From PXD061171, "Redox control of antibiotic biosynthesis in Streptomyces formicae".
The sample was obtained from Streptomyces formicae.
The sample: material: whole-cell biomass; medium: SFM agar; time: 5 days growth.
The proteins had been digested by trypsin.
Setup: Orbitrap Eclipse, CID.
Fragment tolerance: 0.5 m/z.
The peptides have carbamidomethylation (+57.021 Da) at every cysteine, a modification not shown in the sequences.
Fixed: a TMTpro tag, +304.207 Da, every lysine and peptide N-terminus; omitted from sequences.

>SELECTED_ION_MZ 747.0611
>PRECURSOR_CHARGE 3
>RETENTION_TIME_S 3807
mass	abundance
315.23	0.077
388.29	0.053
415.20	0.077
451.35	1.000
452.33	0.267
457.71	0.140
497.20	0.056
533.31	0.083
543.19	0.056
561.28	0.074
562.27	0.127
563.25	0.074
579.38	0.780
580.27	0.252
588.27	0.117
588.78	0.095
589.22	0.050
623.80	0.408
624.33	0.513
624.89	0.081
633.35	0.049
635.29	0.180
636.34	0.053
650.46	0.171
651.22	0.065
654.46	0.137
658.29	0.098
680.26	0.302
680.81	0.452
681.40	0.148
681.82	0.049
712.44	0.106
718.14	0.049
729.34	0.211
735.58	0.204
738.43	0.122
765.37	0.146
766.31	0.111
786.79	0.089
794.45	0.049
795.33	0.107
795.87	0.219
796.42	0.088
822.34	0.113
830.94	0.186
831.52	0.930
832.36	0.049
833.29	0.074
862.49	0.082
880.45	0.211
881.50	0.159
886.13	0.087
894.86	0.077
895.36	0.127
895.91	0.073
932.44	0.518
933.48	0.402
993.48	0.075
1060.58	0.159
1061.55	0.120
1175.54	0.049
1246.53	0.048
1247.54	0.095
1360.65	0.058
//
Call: TNDPTVQDALDDAQK (99%)
Modified residues: only the fixed ones
Elemental formula: C82[13C]14H157N21[15N]4O35
Protein match: UPF0182 protein KY5_5326 (KY5_5326, A0A291QFT9)
Taxon: Streptomyces formicae
Peak assignments: y1 at 451.35, y1 M+1 at 452.33, y6++ at 497.20, y2-H2O at 561.28, y2-NH3 at 562.27, y2 at 579.38, y2 M+1 at 580.27, b8++ at 588.27, b9++ at 623.80, y3-NH3 at 633.35, b3 at 635.29, b3 M+1 at 636.34, y3 at 650.46, y9++ at 654.46, b10++ at 680.81, y4 at 765.37, b12++ at 795.87, b13++ at 830.94, b5 at 833.29, y5-H2O at 862.49, y5 at 880.45, b14-H2O++ at 886.13, b14++ at 895.36, b6 at 932.44, y6 at 993.48, b7 at 1060.58, b7 M+1 at 1061.55, b8 at 1175.54, b9 at 1246.53